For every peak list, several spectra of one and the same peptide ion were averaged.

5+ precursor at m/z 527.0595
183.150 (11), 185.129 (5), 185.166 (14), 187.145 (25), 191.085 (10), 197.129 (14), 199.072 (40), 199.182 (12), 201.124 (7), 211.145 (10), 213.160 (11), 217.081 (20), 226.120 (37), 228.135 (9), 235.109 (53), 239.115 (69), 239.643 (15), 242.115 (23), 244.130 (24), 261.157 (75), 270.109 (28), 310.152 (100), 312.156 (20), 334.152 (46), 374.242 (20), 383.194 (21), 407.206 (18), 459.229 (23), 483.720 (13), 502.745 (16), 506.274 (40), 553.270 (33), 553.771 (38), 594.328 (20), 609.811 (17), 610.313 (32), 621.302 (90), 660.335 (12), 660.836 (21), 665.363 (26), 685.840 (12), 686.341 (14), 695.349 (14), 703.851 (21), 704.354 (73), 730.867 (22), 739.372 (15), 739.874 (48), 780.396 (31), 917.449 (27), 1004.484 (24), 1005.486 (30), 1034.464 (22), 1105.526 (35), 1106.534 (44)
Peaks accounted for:
y2 261.157
y3 374.242
y5 594.328
y6 665.363
y7 780.396
y8 917.449
y8^2+ 459.229
y9 1004.484
y9^2+ 502.745
y10 1105.526
y10^2+ 553.270
y11^2+ 609.811
y12^2+ 660.335
y13^2+ 703.851
y14^2+ 739.372
b2 239.115
b3 310.152
b4 407.206
b5 506.274
b6 621.302
y2-NH3 244.130
b9-H2O^2+ 483.720
int PV 197.129
int DT-H2O 199.072
int DT 217.081
int IN 228.135
int PVD 312.156
int APVD 383.194
y10^2+ isotope 553.771
y10 isotope 1106.534
Suggested sequence: THAPVDFDTAVASTITSHDAGYINK
Confidence: very strong, 99%
Mods: none; Monoisotopic mass: 2630.2613 Da; From protein: Formate acetyltransferase 1 (pflB, P09373); Stretches of unproven order: T1-H2, F7-V11, G21-Y22, N24-K25

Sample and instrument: Sample origin: Escherichia coli. Fragmented using HCD.